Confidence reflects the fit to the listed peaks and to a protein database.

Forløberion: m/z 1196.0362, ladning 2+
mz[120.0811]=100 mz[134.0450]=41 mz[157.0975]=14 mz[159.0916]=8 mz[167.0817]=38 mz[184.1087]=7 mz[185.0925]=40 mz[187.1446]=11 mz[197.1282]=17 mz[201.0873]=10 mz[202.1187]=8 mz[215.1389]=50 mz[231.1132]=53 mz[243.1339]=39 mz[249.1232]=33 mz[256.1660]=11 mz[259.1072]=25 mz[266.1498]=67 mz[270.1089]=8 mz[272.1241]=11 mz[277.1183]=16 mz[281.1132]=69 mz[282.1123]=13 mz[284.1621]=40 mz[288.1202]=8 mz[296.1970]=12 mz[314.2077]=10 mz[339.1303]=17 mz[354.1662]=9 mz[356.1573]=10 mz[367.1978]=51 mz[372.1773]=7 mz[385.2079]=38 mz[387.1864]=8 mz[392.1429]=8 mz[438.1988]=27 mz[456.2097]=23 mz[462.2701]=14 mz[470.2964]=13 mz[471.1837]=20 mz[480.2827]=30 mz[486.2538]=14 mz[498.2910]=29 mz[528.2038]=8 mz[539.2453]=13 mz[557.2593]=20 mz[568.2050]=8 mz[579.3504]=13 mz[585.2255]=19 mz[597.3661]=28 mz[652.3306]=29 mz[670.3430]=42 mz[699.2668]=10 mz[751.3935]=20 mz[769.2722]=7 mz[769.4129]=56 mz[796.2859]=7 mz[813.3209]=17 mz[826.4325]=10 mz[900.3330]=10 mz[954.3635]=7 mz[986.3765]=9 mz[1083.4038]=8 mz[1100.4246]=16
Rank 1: GDPSVTLVGGPSGNDGGNSAEIEFD, 90%
Molecular formula: C99H151N27O42; Precursor mass error: +2.9 ppm; Explained intensity: 54%; Measured neutral mass: 2390.058 Da; Specificity: one end was not made by the enzyme; Order not shown by the fragments: G1-P3, S4-V5, G10-E23
Annotation: 134.0450 = y1 | 281.1132 = y2 | 270.1089 = b3 | 456.2097 = b5 | 557.2593 = b6 | 670.3430 = b7 | 769.4129 = b8 | 826.4325 = b9 | 392.1429 = y3-18 | 339.1303 = b4-18 | 438.1988 = b5-18 | 539.2453 = b6-18 | 652.3306 = b7-18 | 751.3935 = b8-18 | 266.1498 = int PSV-18 | 284.1621 = int PSV | 288.1202 = int SAE | 296.1970 = int VTL-18 | 314.2077 = int VTL | 354.1662 = int EIE-18 | 356.1573 = int PSGN | 372.1773 = int EIE | 385.2079 = int PSVT | 471.1837 = int PSGND | 498.2910 = int PSVTL | 528.2038 = int PSGNDG | 597.3661 = int PSVTLV | 120.0811 = immonium F

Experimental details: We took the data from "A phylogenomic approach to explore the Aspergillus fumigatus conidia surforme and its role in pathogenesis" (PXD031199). Digestion of the proteins employed trypsin. Acquisition was done on Q Exactive HF.